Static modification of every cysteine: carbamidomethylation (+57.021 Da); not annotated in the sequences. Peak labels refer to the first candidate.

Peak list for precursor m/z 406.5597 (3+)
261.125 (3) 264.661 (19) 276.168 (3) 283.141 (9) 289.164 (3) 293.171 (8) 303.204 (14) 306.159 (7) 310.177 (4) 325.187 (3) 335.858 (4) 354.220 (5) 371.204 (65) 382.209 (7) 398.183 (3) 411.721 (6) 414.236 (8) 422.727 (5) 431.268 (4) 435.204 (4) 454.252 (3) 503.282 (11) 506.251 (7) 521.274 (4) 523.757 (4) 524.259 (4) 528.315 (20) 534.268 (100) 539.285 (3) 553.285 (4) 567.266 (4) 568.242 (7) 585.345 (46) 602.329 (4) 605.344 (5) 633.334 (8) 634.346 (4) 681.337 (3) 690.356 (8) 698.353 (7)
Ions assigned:
m/z 534.268: b4
m/z 371.204: b3
m/z 528.315: y5
m/z 264.661: y5^2
m/z 303.204: y3
m/z 283.141: int. GPQ
m/z 690.356: b6
m/z 633.334: b5
m/z 414.236: y4-17
m/z 293.171: y6^2
m/z 382.209: int. VGPQ
m/z 605.344: a5
m/z 431.268: y4
m/z 325.187: int. PQV
Sequence: RVDYVGPQVGK (prob. 99%)
PTMs: none
Elemental formula: C54H88N16O16
Calculated monoisotopic mass: 1216.6564 Da
Backbone bonds with an ion: 6 of 10
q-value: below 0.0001
Protein: Protein-export membrane protein SecF (secF, Q1D3B7)
Location: 198-208
Residues whose order the peaks leave open: R1-D3, V9-K11

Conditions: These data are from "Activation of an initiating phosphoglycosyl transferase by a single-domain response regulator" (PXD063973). The sample was sourced from Myxococcus xanthus DK 1622. Sample conditions: strain: DK1622 background; material: cells. Digestion was done with trypsin. Run on Orbitrap Exploris 480, fragmented with HCD.